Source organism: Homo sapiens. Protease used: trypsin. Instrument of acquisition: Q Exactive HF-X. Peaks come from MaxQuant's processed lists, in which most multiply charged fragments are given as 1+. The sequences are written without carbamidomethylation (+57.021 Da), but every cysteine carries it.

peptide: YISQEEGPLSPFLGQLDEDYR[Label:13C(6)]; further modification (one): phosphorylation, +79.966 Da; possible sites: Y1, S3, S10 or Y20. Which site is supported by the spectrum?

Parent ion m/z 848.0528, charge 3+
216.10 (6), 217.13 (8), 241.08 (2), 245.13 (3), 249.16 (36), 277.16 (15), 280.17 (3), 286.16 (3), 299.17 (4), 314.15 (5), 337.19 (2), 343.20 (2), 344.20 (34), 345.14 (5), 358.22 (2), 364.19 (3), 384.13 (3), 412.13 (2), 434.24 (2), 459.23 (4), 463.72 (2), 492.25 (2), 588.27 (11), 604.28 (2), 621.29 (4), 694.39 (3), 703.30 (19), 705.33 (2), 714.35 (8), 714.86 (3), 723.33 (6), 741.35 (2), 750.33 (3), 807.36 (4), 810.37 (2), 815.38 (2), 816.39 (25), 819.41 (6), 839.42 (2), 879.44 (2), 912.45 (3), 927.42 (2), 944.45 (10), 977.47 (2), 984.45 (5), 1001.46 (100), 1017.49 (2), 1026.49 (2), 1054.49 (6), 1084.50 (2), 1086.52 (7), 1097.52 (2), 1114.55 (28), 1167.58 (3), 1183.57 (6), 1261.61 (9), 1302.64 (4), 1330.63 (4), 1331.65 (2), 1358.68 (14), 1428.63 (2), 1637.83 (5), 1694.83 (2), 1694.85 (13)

b5 at 621.29, b6 at 750.33 and b7 at 807.36 can be matched with the modification on S10, but not with it on S3. Placement on S10 fits b2 at 277.16, b5 at 621.29 and b7 at 807.36; placement on Y1 does not. Supporting ion data: y2 at 344.20, y8 at 1001.46 and y9 at 1114.55. Fit: S10, not Y20. The site of modification is S10; the peptide is YISQEEGPLS[Phospho]PFLGQLDEDYR[Label:13C(6)].

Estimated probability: 0.99
Annotation: 344.20 -> y2; 459.23 -> y3; 588.27 -> y4; 703.30 -> y5; 816.39 -> y6; 944.45 -> y7; 1001.46 -> y8; 1114.55 -> y9; 1261.61 -> y10; 1358.68 -> y11; 277.16 -> b2; 364.19 -> b3; 492.25 -> b4; 621.29 -> b5; 750.33 -> b6; 807.36 -> b7; 1017.49 -> b9; 927.42 -> y7-NH3; 463.72 -> y7-H2O++; 1097.52 -> y9-NH3; 714.35 -> y12-H3PO4++; 1637.83 -> y14-H3PO4; 819.41 -> y14-H3PO4++; 1694.85 -> y15-H3PO4; 912.45 -> y16-H3PO4++; 1086.52 -> b10-H3PO4; 1183.57 -> b11-H3PO4; 1330.63 -> b12-H3PO4; 249.16 -> a2; 216.10 -> SQ internal; 217.13 -> PF-CO internal; 245.13 -> PF internal; 299.17 -> LGQ internal; 345.14 -> SQE internal; 358.22 -> PFL internal; 412.13 -> S[Phospho]PF internal